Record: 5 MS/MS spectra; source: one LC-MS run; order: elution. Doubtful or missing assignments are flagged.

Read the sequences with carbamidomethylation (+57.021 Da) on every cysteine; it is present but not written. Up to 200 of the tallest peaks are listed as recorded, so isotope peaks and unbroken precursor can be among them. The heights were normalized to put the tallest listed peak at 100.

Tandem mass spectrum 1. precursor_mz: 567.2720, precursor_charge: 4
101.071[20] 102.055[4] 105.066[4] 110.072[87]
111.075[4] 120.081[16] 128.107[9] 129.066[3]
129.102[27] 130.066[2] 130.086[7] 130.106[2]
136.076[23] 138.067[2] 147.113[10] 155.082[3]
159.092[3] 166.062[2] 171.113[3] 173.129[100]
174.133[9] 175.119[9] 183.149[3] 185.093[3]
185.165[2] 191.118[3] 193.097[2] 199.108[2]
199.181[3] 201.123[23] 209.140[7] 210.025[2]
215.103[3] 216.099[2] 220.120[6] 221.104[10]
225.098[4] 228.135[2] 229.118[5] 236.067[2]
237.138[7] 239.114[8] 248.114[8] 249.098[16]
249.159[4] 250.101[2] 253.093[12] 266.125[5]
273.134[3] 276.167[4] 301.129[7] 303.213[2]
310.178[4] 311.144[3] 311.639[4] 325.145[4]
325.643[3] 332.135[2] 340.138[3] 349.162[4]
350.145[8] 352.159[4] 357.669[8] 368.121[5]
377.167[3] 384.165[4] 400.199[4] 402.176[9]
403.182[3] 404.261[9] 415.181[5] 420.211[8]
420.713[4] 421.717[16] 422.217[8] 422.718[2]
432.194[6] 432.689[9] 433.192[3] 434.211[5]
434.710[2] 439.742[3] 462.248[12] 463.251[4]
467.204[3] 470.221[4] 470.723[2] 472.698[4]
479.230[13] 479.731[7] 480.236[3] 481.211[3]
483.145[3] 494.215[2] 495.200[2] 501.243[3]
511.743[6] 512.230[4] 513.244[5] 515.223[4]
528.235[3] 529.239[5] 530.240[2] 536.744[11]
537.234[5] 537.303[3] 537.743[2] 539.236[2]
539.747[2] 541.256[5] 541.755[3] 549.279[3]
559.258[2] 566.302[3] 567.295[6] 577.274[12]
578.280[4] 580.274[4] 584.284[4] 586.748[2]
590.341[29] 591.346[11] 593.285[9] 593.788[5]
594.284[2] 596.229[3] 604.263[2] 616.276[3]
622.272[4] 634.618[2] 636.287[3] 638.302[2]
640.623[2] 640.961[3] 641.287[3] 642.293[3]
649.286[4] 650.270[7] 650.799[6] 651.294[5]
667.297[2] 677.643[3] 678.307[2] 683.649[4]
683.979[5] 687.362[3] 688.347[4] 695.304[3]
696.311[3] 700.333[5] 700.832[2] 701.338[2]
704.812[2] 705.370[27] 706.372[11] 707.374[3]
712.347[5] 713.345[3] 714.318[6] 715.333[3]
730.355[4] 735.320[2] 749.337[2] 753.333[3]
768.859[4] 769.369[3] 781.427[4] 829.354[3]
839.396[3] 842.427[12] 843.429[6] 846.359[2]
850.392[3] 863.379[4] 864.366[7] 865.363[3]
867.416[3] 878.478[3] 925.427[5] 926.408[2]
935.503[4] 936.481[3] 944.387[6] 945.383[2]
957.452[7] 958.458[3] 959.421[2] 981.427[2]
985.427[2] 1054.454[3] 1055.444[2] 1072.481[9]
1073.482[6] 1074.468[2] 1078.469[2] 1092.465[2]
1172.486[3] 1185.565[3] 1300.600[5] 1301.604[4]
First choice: SIQHTYHVDIN[+0.9840]DHDWTRK, 99%
PTMs: deamidation on N11
Mass error: +1.1 ppm
Fragment assignments: 101.071 [imm Q] | 110.072 [imm H] | 111.075 [imm H isotope] | 129.102 [y1-H2O] | 130.086 [y1-NH3] | 130.106 [y1-H2O isotope] | 136.076 [imm Y] | 147.113 [y1] | 159.092 [imm W] | 173.129 [a2] | 174.133 [a2 isotope] | 201.123 [b2] | 215.103 [int(VD)] | 221.104 [int(HT-H2O)] | 225.098 [int(DH-CO)] | 229.118 [int(DI)] | 239.114 [int(HT)] | 253.093 [int(DH)] | 266.125 [int(QH)] | 273.134 [int(YH-CO)] | 301.129 [int(YH)] | 303.213 [y2] | 352.159 [int(HVD)] | 368.121 [int(N[+0.9840]DH)] | 384.165 [int(HTY-H2O)] | 400.199 [int(YHV)] | 402.176 [int(HTY)] | 403.182 [int(HTY) isotope] | 404.261 [y3] | 421.717 [y6²⁺] | 422.217 [y6²⁺ isotope] | 422.718 [y6²⁺ 2nd isotope] | 434.211 [b7²⁺] | 434.710 [b7²⁺ isotope] | 470.221 [y7-H2O²⁺] | 470.723 [y7-H2O²⁺ isotope] | 479.230 [y7²⁺] | 479.731 [y7²⁺ isotope] | 480.236 [y7²⁺ 2nd isotope] | 483.145 [int(N[+0.9840]DHD)] | 501.243 [int(TYHV)] | 515.223 [int(YHVD)] | 528.235 [y8-NH3²⁺] | 530.240 [int(QHTY)] | 536.744 [y8²⁺] | 539.236 [int(HTYH)] | 541.256 [b9²⁺] | 541.755 [b9²⁺ isotope] | 549.279 [b5-H2O] | 584.284 [y9-H2O²⁺] | 590.341 [y4] | 591.346 [y4 isotope] | 593.285 [y9²⁺] | 593.788 [y9²⁺ isotope] | 594.284 [y9²⁺ 2nd isotope] | 650.799 [y10²⁺] | 687.362 [y5-H2O] | 688.347 [y5-NH3] | 700.333 [y11²⁺] | 700.832 [y11²⁺ isotope] | 701.338 [y11²⁺ 2nd isotope] | 705.370 [y5] | 706.372 [y5 isotope] | 707.374 [y5 2nd isotope] | 712.347 [b6-H2O] | 713.345 [b6-H2O isotope] | 730.355 [b6] | 768.859 [y12²⁺] | 842.427 [y6] | 843.429 [y6 isotope] | 850.392 [y13²⁺] | 867.416 [b7] | 957.452 [y7] | 958.458 [y7 isotope] | 1055.444 [y8-NH3] | 1072.481 [y8] | 1073.482 [y8 isotope] | 1185.565 [y9] | 1300.600 [y10] | 1301.604 [y10 isotope]

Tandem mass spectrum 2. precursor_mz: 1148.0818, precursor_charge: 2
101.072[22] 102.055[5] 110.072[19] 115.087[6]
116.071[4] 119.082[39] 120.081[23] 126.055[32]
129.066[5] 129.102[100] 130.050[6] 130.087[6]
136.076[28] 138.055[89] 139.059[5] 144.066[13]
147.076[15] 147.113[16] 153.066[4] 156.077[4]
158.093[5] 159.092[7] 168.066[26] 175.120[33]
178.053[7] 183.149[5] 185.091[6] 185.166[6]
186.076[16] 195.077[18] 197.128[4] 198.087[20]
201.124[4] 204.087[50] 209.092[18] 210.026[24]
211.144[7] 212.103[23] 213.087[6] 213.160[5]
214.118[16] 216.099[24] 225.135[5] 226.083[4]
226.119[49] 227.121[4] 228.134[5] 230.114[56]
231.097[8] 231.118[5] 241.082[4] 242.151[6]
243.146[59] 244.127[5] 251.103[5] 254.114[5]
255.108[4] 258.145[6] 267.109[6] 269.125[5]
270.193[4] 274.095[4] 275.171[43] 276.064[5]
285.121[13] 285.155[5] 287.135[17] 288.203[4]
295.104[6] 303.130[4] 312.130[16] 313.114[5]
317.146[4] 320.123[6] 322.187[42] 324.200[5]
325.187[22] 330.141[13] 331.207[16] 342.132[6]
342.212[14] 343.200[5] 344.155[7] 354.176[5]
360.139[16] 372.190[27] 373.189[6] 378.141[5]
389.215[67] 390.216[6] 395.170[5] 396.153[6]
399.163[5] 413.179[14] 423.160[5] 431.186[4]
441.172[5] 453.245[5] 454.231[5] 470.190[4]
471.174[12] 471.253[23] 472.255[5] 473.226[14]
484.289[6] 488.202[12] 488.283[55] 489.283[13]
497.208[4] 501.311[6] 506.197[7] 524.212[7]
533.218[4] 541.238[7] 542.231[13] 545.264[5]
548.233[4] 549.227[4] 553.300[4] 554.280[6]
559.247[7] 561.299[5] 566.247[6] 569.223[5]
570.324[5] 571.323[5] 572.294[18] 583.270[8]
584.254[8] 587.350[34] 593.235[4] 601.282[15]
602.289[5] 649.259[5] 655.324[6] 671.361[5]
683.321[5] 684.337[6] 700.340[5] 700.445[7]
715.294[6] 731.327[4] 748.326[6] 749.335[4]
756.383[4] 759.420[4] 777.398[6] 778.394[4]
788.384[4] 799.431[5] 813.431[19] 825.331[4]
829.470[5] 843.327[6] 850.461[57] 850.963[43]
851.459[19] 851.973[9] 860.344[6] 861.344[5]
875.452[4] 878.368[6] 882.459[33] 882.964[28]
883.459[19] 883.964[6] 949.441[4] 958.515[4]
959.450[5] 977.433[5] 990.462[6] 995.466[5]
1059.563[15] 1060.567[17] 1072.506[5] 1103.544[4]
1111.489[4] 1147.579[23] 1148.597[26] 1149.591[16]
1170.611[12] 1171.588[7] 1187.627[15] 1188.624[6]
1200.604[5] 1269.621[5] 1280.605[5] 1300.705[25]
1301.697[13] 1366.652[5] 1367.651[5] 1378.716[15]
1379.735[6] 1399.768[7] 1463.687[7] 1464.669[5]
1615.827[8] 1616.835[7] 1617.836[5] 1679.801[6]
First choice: TQGGSQSSYVLQTEELVVNKQ, 99%
PTMs: none
Mass error: +4.4 ppm
Fragment assignments: 101.072 [imm Q] | 102.055 [imm E] | 129.066 [y1-H2O] | 130.050 [y1-NH3] | 136.076 [imm Y] | 147.076 [y1] | 212.103 [b2-H2O] | 213.087 [b2-NH3] | 230.114 [b2] | 231.118 [b2 isotope] | 258.145 [y2-NH3] | 269.125 [b3-H2O] | 275.171 [y2] | 285.121 [int(SQS-H2O)] | 287.135 [b3] | 303.130 [int(SQS)] | 325.187 [int(LQT-H2O)] | 330.141 [int(QGGS)] | 342.132 [int(TEE-H2O)] | 342.212 [int(VNK)] | 343.200 [int(LQT)] | 344.155 [b4] | 360.139 [int(TEE)] | 372.190 [y3-NH3] | 389.215 [y3] | 390.216 [y3 isotope] | 413.179 [b5-H2O] | 431.186 [b5] | 471.253 [y4-NH3] | 472.255 [y4-NH3 isotope] | 473.226 [int(TEEL)] | 488.202 [int(QTEE)] | 488.283 [y4] | 489.283 [y4 isotope] | 541.238 [b6-H2O] | 559.247 [b6] | 570.324 [y5-NH3] | 587.350 [y5] | 715.294 [b8-H2O] | 829.470 [y7] | 878.368 [b9-H2O] | 958.515 [y8] | 977.433 [b10-H2O] | 1059.563 [y9] | 1060.567 [y9 isotope] | 1187.627 [y10] | 1188.624 [y10 isotope] | 1300.705 [y11] | 1301.697 [y11 isotope] | 1399.768 [y12]

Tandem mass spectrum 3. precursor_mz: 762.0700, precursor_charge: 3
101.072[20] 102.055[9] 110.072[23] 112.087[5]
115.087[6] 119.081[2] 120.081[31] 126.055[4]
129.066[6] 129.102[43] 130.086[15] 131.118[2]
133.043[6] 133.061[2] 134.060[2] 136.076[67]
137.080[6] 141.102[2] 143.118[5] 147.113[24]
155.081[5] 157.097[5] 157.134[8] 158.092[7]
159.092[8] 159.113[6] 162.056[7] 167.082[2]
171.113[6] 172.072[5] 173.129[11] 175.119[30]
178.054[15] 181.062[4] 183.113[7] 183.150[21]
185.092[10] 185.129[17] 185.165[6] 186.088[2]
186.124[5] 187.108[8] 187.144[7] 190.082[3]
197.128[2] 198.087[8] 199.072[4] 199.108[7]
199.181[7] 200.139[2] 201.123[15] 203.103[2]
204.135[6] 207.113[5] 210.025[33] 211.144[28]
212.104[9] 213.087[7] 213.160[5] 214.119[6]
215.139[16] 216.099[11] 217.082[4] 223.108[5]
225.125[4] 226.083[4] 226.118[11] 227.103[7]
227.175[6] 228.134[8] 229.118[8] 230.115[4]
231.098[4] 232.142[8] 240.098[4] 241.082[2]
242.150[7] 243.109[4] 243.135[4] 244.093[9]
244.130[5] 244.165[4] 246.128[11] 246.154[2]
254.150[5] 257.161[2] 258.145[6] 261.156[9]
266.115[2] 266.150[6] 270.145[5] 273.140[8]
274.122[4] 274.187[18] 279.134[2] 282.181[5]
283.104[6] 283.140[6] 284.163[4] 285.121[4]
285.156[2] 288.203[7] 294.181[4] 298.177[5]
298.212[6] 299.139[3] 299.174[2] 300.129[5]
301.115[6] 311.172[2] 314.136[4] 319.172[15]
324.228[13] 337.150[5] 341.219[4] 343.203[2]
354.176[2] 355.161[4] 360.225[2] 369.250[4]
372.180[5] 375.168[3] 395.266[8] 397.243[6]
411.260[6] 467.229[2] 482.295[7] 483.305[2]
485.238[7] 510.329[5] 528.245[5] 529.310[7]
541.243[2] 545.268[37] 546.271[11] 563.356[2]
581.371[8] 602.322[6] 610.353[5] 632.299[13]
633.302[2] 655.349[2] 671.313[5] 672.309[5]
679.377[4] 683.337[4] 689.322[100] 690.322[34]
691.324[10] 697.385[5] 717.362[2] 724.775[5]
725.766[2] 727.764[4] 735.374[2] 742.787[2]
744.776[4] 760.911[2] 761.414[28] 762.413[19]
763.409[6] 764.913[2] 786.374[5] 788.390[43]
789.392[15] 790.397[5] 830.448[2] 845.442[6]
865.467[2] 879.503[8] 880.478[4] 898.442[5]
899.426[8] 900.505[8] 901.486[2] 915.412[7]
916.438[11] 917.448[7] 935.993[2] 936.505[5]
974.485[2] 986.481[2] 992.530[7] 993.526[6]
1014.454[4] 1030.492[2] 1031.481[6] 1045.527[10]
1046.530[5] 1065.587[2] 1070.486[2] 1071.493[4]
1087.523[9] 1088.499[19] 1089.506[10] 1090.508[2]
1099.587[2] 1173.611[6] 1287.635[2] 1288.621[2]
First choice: VSPLLASQSLSIGNQVGSPESGR as its M+1 isotope, 50%; alternatively VSPLLASQSLSIGN[+0.9840]QVGSPESGR, 35%
Fragment assignments (first sequence): 101.072 [imm Q] | 102.055 [imm E] | 112.087 [imm R-NH3] | 158.092 [y1-NH3] | 159.113 [a2] | 175.119 [y1] | 187.108 [b2] | 216.099 [y4-NH3²⁺] | 226.118 [int(VGS-H2O)] | 232.142 [y2] | 244.130 [int(VGS)] | 258.145 [int(SIG)] | 266.150 [b3-H2O] | 273.140 [y5²⁺] | 284.163 [b3] | 285.156 [int(IGN)] | 298.177 [int(SPL)] | 298.212 [int(LLA)] | 300.129 [int(GNQ)] | 314.136 [int(SPE)] | 319.172 [y3] | 324.228 [int(PLL)] | 369.250 [a4] | 395.266 [int(PLLA)] | 397.243 [b4] | 411.260 [int(SPLL)] | 482.295 [int(PLLAS)] | 510.329 [b5] | 528.245 [y5-NH3] | 545.268 [y5] | 546.271 [y5 isotope] | 563.356 [b6-H2O] | 581.371 [b6] | 610.353 [int(PLLASQ)] | 632.299 [y6] | 633.302 [y6 isotope] | 671.313 [y7-H2O] | 689.322 [y7] | 690.322 [y7 isotope] | 691.324 [y7 2nd isotope] | 735.374 [y15-H2O²⁺] | 788.390 [y8] | 789.392 [y8 isotope] | 790.397 [y8 2nd isotope] | 898.442 [y9-H2O] | 899.426 [y9-NH3] | 916.438 [y9] | 917.448 [y9 isotope] | 1030.492 [y10] | 1065.587 [b11-H2O] | 1070.486 [y11-NH3] | 1071.493 [y11-NH3 isotope] | 1087.523 [y11] | 1287.635 [y13]

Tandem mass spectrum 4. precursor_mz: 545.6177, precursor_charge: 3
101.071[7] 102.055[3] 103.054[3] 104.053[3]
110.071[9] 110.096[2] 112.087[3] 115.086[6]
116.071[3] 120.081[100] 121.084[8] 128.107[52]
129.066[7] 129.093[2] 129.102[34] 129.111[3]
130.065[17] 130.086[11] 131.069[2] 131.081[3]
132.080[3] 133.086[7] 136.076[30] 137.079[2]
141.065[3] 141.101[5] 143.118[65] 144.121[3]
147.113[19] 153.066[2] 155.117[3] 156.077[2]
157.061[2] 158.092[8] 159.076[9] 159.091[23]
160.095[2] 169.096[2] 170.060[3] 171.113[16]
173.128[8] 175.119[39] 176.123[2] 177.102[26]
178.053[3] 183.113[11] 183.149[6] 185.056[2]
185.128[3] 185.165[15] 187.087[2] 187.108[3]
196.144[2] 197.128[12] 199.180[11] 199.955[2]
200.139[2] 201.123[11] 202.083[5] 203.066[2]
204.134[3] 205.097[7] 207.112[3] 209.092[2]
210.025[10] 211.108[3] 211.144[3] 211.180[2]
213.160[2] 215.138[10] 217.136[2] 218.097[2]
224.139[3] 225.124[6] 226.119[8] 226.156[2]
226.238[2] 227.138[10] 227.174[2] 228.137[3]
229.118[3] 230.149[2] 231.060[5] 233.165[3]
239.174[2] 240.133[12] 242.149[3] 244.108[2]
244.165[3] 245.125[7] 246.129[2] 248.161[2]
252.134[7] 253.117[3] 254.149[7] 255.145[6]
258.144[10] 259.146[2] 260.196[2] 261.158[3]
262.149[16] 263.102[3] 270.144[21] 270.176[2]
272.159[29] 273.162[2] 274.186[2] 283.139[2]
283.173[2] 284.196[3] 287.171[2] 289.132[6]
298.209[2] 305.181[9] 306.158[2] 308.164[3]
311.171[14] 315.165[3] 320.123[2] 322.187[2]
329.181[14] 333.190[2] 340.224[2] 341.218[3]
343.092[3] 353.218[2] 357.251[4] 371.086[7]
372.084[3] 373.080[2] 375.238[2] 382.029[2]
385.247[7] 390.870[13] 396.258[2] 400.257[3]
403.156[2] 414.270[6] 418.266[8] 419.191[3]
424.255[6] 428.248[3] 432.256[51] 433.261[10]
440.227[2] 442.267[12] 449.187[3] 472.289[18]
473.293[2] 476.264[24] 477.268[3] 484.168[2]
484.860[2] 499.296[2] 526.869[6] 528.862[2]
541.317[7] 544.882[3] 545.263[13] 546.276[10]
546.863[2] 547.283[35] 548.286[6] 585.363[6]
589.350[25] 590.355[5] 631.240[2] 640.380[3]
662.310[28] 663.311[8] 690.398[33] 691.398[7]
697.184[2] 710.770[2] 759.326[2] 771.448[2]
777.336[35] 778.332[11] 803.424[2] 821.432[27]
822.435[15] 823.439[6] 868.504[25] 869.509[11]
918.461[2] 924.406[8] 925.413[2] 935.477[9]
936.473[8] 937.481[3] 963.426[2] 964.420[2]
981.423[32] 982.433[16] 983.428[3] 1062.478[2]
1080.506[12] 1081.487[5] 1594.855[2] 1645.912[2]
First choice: GISALIVGFDDDGISR, 99%
PTMs: none
Mass error: +0.1 ppm
Fragment assignments: 112.087 [imm R-NH3] | 120.081 [imm F] | 121.084 [imm F isotope] | 143.118 [a2] | 144.121 [a2 isotope] | 158.092 [y1-NH3] | 171.113 [b2] | 175.119 [y1] | 176.123 [y1 isotope] | 230.149 [a3] | 240.133 [b3-H2O] | 245.125 [y2-NH3] | 246.129 [y2-NH3 isotope] | 254.149 [int(ISA-H2O)] | 258.144 [b3] | 259.146 [b3 isotope] | 262.149 [y2] | 272.159 [int(ISA)] | 273.162 [int(ISA) isotope] | 311.171 [b4-H2O] | 320.123 [int(GFD)] | 329.181 [b4] | 375.238 [y3] | 385.247 [int(ISAL)] | 414.270 [a5] | 419.191 [int(VGFD)] | 424.255 [b5-H2O] | 432.256 [y4] | 433.261 [y4 isotope] | 442.267 [b5] | 547.283 [y5] | 548.286 [y5 isotope] | 662.310 [y6] | 663.311 [y6 isotope] | 759.326 [y7-H2O] | 777.336 [y7] | 924.406 [y8] | 925.413 [y8 isotope] | 963.426 [y9-H2O] | 981.423 [y9] | 982.433 [y9 isotope] | 983.428 [y9 2nd isotope] | 1062.478 [y10-H2O] | 1080.506 [y10]

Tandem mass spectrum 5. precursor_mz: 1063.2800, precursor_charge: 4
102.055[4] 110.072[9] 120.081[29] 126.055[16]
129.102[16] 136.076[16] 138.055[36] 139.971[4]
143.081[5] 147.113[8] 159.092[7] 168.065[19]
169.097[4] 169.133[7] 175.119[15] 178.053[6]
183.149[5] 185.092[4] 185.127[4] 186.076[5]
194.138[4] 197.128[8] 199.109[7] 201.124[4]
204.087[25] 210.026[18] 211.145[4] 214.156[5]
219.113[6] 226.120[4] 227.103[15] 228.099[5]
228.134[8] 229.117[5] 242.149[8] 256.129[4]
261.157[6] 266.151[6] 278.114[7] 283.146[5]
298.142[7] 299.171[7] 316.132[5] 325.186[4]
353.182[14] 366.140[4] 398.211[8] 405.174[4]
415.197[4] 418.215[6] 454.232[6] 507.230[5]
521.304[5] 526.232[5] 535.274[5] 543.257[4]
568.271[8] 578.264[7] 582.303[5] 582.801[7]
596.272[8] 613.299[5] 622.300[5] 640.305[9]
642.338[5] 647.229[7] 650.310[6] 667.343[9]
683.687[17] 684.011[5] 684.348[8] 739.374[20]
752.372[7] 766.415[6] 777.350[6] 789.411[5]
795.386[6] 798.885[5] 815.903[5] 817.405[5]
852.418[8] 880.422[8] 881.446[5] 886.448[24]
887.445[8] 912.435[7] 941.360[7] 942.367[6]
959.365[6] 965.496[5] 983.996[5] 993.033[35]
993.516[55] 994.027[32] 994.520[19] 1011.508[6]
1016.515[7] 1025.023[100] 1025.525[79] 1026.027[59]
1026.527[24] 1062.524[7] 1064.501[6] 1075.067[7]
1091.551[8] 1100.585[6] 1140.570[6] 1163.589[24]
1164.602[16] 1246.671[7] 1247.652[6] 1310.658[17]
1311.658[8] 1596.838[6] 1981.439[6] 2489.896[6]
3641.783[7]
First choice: STPEAAAQVVQWVSFADSDIVPPASTWVFPTLGIM[+15.9949]HHNK, 90%
PTMs: oxidation on M35
Mass error: -0.8 ppm
Fragment assignments: 102.055 [imm E] | 110.072 [imm H] | 120.081 [imm F] | 129.102 [y1-H2O] | 147.113 [y1] | 159.092 [imm W] | 256.129 [int(PAS)] | 261.157 [y2] | 266.151 [int(PPA)] | 298.142 [int(PEA)] | 299.171 [int(AQV)] | 353.182 [int(PPAS)] | 398.211 [y3] | 454.232 [int(PPAST)] | 535.274 [y4] | 543.257 [int(PASTW)] | 568.271 [int(PEAAAQ)] | 582.303 [y10²⁺] | 582.801 [y10²⁺ isotope] | 640.305 [int(PPASTW)] | 683.687 [y18³⁺] | 789.411 [y13-H2O²⁺] | 795.386 [y6] | 852.418 [y7] | 965.496 [y8] | 1016.515 [y18-NH3²⁺] | 1025.023 [y18²⁺] | 1025.525 [y18²⁺ isotope] | 1026.027 [y18²⁺ 2nd isotope] | 1026.527 [y18²⁺ 3rd isotope] | 1163.589 [y10] | 1164.602 [y10 isotope] | 1246.671 [y11-CH4SO] | 1310.658 [y11] | 1311.658 [y11 isotope]

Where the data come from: The analysed material came from Homo sapiens. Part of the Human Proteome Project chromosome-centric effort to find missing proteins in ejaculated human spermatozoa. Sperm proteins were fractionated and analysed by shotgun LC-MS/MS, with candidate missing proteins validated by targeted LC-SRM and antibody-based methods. Ejaculated human spermatozoa proteins fractionated and trypsin-digested; shotgun LC-MS/MS on Q Exactive instruments, with targeted LC-SRM and immunohistochemistry validation. Sample details: material: ejaculated spermatozoa. Frag. method: HCD.